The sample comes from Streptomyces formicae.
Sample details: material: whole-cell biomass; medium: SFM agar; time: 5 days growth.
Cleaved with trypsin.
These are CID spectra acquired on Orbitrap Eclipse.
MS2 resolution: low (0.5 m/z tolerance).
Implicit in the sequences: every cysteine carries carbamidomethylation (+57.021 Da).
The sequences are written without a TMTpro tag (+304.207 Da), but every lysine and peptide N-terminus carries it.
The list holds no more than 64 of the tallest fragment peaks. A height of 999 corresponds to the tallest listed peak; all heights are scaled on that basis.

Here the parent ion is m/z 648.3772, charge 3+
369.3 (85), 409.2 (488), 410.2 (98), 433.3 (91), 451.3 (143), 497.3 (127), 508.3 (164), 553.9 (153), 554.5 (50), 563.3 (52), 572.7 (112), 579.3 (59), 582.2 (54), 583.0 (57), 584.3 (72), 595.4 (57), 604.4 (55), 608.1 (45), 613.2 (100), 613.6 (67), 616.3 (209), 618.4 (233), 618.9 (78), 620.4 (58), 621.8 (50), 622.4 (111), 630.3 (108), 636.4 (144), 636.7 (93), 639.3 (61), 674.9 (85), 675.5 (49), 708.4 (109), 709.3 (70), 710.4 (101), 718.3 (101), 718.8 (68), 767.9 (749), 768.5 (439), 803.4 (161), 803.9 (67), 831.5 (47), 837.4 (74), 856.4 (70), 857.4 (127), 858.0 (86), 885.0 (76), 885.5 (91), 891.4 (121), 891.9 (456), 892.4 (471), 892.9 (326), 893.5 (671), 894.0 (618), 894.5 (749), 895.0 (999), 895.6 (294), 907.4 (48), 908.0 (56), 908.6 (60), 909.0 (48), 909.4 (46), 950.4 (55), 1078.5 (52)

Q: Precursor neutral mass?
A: First m/z − 1.00728, then × 3: 1942.110 Da.

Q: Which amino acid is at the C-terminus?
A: Arginine (R).

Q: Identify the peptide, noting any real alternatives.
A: KQGALELADAYR
Estimated confidence: 0.99

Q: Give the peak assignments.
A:
m/z 409.2: y3
m/z 595.4: y5
m/z 708.4: y6
m/z 837.4: y7
m/z 950.4: y8
m/z 1078.5: y10
m/z 369.3: b1^2
m/z 433.3: b2^2
m/z 497.3: b4^2
m/z 553.9: b5^2
m/z 618.4: b6^2
m/z 674.9: b7^2
m/z 710.4: b8^2
m/z 767.9: b9^2
m/z 803.4: b10^2
m/z 885.0: b11^2
m/z 894.5: a3
m/z 410.2: y3 iso1

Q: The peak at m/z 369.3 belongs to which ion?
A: Peak m/z 369.3 -> b1^2: the first residue (K), charge 2+.

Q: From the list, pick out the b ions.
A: b1, b2, b4, b5, b6, b7, b8, b9, b10 and b11.

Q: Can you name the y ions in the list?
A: y3, y5, y6, y7, y8 and y10.

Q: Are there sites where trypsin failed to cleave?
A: 1 skipped, after K1.